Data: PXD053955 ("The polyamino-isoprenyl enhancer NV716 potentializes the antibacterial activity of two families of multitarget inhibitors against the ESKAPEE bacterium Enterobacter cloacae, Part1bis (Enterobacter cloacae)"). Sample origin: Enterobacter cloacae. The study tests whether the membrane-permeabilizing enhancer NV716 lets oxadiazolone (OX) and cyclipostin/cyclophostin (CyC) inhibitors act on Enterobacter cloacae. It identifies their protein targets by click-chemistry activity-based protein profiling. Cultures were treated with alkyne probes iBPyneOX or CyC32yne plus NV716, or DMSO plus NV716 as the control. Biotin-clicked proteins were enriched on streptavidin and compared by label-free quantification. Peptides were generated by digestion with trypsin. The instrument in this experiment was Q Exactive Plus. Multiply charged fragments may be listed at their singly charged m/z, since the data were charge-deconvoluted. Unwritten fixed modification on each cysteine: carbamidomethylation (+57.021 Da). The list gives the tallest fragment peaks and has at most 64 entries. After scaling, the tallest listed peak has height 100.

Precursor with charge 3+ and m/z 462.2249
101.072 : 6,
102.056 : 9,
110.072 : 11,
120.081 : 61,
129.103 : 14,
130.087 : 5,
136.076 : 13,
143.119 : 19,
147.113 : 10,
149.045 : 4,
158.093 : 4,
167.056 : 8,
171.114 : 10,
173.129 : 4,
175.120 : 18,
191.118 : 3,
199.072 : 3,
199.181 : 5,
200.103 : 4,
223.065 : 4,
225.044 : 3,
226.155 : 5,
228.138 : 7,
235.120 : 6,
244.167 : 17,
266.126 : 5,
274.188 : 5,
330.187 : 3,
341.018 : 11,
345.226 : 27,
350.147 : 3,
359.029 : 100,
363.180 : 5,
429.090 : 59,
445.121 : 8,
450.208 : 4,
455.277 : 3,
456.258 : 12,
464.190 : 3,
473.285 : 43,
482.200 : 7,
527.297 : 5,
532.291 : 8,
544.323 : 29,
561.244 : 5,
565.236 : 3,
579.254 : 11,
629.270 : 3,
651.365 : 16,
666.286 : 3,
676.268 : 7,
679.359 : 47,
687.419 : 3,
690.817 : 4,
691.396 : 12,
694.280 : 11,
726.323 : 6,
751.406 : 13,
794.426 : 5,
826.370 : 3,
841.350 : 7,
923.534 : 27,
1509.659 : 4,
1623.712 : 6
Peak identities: {"101.072": "immonium Q", "102.056": "immonium E", "110.072": "immonium H", "120.081": "immonium F", "158.093": "y1-NH3", "175.120": "y1", "274.188": "y2", "345.226": "y3", "350.147": "b3", "363.180": "internal PHQ", "450.208": "internal PHQS", "455.277": "y4-H2O", "456.258": "y4-NH3", "473.285": "y4", "482.200": "internal HQSE", "527.297": "y5-NH3", "544.323": "y5", "565.236": "b5", "579.254": "internal PHQSE", "666.286": "a6", "676.268": "b6-H2O", "691.396": "y6", "694.280": "b6", "726.323": "internal PHQSEF", "841.350": "b7"}
Proposed sequence: DPHQSEFAQAVR
Match confidence: confident, 99%
Modified residues: none
Calculated mass: 1383.6531 Da
Share of listed intensity explained: 40%
Bond coverage: 8 of 11
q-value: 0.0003
Residues the ladder does not order: D1-H3, Q4-S5